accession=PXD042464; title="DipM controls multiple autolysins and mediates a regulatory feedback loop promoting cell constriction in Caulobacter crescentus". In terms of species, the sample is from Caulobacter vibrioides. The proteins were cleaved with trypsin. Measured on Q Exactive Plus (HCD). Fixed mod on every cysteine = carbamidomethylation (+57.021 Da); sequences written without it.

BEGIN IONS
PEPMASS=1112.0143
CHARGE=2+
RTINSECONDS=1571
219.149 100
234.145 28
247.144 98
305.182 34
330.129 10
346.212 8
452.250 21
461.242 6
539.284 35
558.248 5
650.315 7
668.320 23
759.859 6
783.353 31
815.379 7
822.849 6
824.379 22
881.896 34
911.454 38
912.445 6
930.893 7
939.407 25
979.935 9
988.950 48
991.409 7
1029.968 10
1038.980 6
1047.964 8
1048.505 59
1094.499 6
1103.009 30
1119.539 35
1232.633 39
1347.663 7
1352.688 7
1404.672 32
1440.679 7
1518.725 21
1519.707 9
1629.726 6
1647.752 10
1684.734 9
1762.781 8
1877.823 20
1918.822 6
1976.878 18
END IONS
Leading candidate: FVVDDENGDLAHKDESFASK
Probability correct: 99%
Formula: C96H143N25O36; Calculated monoisotopic mass: 2222.0128 Da; Precursor error: +0.6 ppm; Protein match: Beta-barrel assembly machine (BAM) protein BamF (bamF, A0A0H3C6G4); Residues: 110-129; Protein's organism: Caulobacter vibrioides
What each peak is: 219.149 = a2; 234.145 = y2; 247.144 = b2; 305.182 = y3; 330.129 = int(VDD); 346.212 = b3; 452.250 = y4; 461.242 = b4; 539.284 = y5; 558.248 = b5-H2O; 650.315 = y6-H2O; 668.320 = y6; 759.859 = y14 2+; 783.353 = y7; 815.379 = y15-H2O 2+; 824.379 = y15 2+; 881.896 = y16 2+; 911.454 = y8; 930.893 = y17-NH3 2+; 939.407 = y17 2+; 979.935 = y18-H2O 2+; 988.950 = y18 2+; 991.409 = b9; 1029.968 = b19-H2O 2+; 1038.980 = b19 2+; 1048.505 = y9; 1103.009 = prec-H2O 2+; 1119.539 = y10; 1232.633 = y11; 1347.663 = y12; 1404.672 = y13; 1440.679 = b13; 1518.725 = y14; 1629.726 = y15-H2O; 1647.752 = y15; 1684.734 = b15; 1762.781 = y16; 1877.823 = y17; 1918.822 = b17; 1976.878 = y18